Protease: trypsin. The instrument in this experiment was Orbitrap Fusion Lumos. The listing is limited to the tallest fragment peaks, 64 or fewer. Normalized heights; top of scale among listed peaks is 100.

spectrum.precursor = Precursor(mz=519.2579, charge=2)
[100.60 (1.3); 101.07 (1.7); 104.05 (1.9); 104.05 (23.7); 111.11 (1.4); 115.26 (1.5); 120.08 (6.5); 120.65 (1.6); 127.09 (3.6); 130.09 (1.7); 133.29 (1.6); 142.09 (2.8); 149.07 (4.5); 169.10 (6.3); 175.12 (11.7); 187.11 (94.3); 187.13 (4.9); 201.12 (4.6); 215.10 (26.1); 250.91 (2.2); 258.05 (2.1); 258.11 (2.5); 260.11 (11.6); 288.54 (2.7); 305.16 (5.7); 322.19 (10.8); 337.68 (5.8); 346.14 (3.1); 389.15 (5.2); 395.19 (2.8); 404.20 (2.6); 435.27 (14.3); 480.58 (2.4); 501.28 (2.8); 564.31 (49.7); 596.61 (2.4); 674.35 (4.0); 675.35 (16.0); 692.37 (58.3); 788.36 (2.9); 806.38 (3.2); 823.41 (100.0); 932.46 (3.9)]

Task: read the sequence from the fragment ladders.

Taking the precursor at m/z 519.2579 with its charge of 2+, we get a neutral mass of 1036.501 Da.

y-ion ladder, read starting at the C-terminus, from H2O plus a proton (19.018):
y1 175.12: +156.10 = R
y2 322.19: +147.07 = F
y3 435.27: +113.08 = L/I
y4 564.31: +129.04 = E
y5 692.37: +128.06 = Q
y6 823.41: +131.04 = M
End of the y ladder to MH+: 214.10 = perhaps D + V (order unknown)

b-ion series, N-terminus onward, starting at 1.007 (a proton):
b2 215.10: +214.09 = perhaps D + V (order unknown)
b3 346.14: +131.04 = M

So far the sequence reads [214.09]MQELFR, with masses in place of the unread parts. L is written for L/I.

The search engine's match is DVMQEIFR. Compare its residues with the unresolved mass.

214.09 = DV (calculated 214.095)
Calculated mass 1036.501 Da; observed 1036.501 Da.

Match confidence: secure
Fragment ions: imm Q = 101.07, imm M = 104.05, imm F = 120.08, y1 = 175.12, a2 = 187.11, b2 = 215.10, int(QE) = 258.11, int(MQ) = 260.11, y2-NH3 = 305.16, y2 = 322.19, y5-H2O(2+) = 337.68, b3 = 346.14, int(MQE) = 389.15, y3 = 435.27, y4 = 564.31, y5-NH3 = 675.35, y5 = 692.37, y6-NH3 = 806.38, y6 = 823.41